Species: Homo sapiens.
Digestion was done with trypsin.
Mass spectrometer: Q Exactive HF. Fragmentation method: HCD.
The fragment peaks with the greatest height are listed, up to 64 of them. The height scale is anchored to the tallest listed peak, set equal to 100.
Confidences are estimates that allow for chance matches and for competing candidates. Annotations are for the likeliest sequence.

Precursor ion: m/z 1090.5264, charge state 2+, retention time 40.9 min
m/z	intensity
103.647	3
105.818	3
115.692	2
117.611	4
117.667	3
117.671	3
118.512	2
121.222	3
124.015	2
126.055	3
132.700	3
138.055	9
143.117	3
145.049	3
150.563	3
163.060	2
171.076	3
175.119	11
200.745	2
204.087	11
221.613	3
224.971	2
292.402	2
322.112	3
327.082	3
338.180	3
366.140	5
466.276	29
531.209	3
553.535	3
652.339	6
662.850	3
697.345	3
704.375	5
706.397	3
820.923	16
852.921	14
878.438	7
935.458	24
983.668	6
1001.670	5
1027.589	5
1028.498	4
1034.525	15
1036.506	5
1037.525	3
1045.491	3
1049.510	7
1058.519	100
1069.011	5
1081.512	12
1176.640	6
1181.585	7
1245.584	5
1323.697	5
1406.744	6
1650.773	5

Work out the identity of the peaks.
b2-H2O 171.08 | y1 175.12 | y2 338.18 | y3 466.28 | y5 652.34 | y14-CH4SO^2 820.92 | y14^2 852.92 | y7 878.44 | y8 935.46 | y9 1034.53 | precursor-CH4SO^2 1058.52 | precursor-H2O^2 1081.51 | y10 1176.64 | b11-CH4SO 1181.59 | b11 1245.58 | y11 1323.70 | y12-CH4SO 1406.74

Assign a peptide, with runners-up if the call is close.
{"TSTADYAM[+15.9949]FK[+14.0157]VGPEADKYR": "90%"}

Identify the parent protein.
Fibrinogen gamma chain (FGG, P02679), residues 283 to 301.